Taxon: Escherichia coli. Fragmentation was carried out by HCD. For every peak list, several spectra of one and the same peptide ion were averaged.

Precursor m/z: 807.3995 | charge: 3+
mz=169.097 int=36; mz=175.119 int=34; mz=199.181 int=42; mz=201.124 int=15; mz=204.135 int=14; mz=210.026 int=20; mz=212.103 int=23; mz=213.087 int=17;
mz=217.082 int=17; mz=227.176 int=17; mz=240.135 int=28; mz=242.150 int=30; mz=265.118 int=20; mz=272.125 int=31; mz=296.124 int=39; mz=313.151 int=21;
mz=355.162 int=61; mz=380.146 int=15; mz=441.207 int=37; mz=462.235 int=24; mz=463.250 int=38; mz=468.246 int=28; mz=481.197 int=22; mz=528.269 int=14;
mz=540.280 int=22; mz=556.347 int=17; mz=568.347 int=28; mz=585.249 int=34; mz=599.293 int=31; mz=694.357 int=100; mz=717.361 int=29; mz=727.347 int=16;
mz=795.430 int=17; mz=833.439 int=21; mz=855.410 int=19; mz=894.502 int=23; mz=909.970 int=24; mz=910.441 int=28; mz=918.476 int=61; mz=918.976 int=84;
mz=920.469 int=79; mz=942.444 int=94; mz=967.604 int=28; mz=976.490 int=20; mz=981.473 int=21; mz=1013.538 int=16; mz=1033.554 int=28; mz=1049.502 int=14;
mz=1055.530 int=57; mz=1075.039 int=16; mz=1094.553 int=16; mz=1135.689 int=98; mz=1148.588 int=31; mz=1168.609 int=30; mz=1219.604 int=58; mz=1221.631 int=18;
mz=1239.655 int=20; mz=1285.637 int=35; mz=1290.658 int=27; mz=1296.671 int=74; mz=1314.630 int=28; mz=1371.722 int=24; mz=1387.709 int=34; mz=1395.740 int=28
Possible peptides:
1. VGDPTDPNTQVGALISQQHWEK [0.99]
Modifications: none
Matched intensity: 37%
Residues whose order the peaks leave open: V1-D3, P4-D6, P7-Q10, W20-K22
Annotation:
242.150,GAL internal
272.125,b3
313.151,PNT internal
441.207,PNTQ internal
462.235,y3
528.269,y8++
540.280,PNTQV internal
585.249,b6
599.293,y4
727.347,y5
855.410,y6
909.970,y16-NH3++
918.476,y16++
918.976,y16++ M+1
942.444,y7
1055.530,y8
1075.039,y19++
1168.609,y9
1221.631,y10-H2O
1239.655,y10
1296.671,y11
1395.740,y12